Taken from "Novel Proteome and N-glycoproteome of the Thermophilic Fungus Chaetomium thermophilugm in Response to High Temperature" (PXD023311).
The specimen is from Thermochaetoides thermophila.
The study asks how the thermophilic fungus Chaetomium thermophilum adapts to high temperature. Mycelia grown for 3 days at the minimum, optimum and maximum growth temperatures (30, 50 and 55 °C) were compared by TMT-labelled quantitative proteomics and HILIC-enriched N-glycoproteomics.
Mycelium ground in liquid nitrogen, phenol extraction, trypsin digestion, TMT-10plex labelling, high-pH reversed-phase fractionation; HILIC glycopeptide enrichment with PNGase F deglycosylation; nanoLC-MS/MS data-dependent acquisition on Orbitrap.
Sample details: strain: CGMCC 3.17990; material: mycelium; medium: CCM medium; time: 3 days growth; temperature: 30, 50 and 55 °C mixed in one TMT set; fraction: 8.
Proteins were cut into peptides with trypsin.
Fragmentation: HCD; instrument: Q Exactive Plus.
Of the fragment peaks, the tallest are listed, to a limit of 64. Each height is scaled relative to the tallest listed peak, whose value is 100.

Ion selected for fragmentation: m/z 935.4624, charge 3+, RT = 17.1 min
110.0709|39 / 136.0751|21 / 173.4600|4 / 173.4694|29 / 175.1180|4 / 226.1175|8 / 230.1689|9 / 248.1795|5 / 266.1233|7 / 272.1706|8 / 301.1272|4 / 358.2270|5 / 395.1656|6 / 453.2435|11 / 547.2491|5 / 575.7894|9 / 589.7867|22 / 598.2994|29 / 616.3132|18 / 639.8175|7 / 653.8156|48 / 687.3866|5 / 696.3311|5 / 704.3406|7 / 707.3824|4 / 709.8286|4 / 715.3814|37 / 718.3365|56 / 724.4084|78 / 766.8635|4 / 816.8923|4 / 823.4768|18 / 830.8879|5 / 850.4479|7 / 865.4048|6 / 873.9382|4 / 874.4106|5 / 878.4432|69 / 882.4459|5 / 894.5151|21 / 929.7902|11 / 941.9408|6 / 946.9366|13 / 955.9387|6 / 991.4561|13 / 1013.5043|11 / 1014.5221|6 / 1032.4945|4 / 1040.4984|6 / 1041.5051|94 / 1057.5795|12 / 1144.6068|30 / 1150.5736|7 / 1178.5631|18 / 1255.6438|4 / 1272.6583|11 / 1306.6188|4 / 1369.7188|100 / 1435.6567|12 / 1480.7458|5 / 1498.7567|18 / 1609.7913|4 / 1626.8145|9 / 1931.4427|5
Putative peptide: [+229.1629]-QEEVYYHQEPQSYAVPQQVPR
Match confidence: 0.99
Modified residues: a TMT 6/10/11-plex tag on the N-terminus
Formula: C123[13C]4H187N32[15N]O39
Theoretical neutral mass: 2803.3768 Da
Precursor mass error: -4.1 ppm
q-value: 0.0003
Order not fixed by the main ion series: P16-V19
Peak assignments: imm(H) 110.07, imm(Y) 136.08, y1 175.12, int PQ 226.12, tag ion 230.17, int HQ 266.12, y2 272.17, int YH 301.13, b1 358.23, int HQE 395.17, int VPQQ 453.24, int PQSYA 547.25, b7++ 589.79, b3-H2O 598.30, b3 616.31, b8++ 653.82, a4 687.39, y6-NH3 707.38, b9-NH3++ 709.83, b4 715.38, b9++ 718.34, y6 724.41, b10++ 766.86, y7 823.48, b11++ 830.89, a5 850.45, b12-H2O++ 865.40, y15-NH3++ 873.94, b12++ 874.41, b5 878.44, y15++ 882.45, y8 894.52, precursor-NH3+++ 929.79, b13-H2O++ 946.94, b13++ 955.94, b14++ 991.46, a6 1013.50, b6 1041.51, y9 1057.58, y10 1144.61, a7 1150.57, b7 1178.56, y11-NH3 1255.64, y11 1272.66, b8 1306.62, y12 1369.72, b9 1435.66, y13-H2O 1480.75, y13 1498.76, y14-NH3 1609.79, y14 1626.81